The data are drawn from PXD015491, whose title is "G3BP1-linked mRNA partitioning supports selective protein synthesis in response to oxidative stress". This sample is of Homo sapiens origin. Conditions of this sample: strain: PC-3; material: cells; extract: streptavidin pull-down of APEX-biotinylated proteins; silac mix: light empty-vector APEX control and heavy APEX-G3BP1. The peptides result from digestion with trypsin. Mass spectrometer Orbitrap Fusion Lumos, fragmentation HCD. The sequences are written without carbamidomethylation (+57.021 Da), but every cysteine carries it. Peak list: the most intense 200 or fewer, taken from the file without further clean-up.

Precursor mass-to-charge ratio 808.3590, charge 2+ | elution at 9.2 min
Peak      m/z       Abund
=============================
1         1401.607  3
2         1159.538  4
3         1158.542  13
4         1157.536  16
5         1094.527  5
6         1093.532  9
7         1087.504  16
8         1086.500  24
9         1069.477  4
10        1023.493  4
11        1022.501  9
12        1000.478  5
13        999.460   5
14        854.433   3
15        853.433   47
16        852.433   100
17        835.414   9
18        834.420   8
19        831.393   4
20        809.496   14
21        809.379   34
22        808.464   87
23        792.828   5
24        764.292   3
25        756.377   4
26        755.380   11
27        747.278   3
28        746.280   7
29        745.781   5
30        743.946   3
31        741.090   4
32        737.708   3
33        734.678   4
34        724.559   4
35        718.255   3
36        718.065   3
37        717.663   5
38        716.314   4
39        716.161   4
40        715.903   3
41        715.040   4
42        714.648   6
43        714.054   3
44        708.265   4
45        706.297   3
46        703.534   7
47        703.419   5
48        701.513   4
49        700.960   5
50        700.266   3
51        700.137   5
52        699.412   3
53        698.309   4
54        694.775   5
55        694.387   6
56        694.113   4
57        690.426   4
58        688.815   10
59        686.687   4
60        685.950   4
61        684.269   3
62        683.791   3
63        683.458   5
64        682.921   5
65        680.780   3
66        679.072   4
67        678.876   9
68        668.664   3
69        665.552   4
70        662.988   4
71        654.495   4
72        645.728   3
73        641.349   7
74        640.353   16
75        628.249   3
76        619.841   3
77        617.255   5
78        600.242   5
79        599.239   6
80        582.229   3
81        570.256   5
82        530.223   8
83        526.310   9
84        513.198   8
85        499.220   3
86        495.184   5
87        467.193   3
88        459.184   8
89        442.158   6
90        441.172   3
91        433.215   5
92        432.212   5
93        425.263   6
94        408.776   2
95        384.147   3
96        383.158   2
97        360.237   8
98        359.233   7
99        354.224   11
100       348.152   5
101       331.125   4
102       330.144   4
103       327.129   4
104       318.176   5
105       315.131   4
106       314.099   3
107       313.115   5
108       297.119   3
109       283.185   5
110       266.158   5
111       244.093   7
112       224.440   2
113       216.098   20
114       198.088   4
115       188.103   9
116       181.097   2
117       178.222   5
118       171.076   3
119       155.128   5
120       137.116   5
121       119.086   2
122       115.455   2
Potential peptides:
- NTDQASM(ox)PDNTAAQK(+8) - very high
Monoisotopic mass: 1614.7035 Da
Precursor mass error: -0.0 ppm
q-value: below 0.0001
Order not shown by the fragments: N1-T2
Marked peaks: 155.128 = y1, 283.185 = y2, 354.224 = y3, 425.263 = y4, 526.310 = y5, 640.353 = y6, 755.380 = y7, 852.433 = y8, 999.460 = y9, 1086.500 = y10, 1157.536 = y11, 216.098 = b2, 331.125 = b3, 459.184 = b4, 530.223 = b5, 617.255 = b6, 764.292 = b7, 137.116 = y1-H2O, 266.158 = y2-NH3, 834.420 = y8-H2O, 835.414 = y8-NH3, 1022.501 = y10-CH4SO, 1069.477 = y10-NH3, 198.088 = b2-H2O, 313.115 = b3-H2O, 314.099 = b3-NH3, 441.172 = b4-H2O, 442.158 = b4-NH3, 513.198 = b5-NH3, 599.239 = b6-H2O, 746.280 = b7-H2O, 188.103 = a2, 244.093 = internal DQ, 315.131 = internal DQA, 327.129 = internal PDN, 499.220 = internal PDNTA, 570.256 = internal PDNTAA, 747.278 = b7-H2O isotope, 756.377 = y7 isotope, 853.433 = y8 isotope, 854.433 = y8 2nd isotope, 1087.504 = y10 isotope, 1158.542 = y11 isotope, 1159.538 = y11 2nd isotope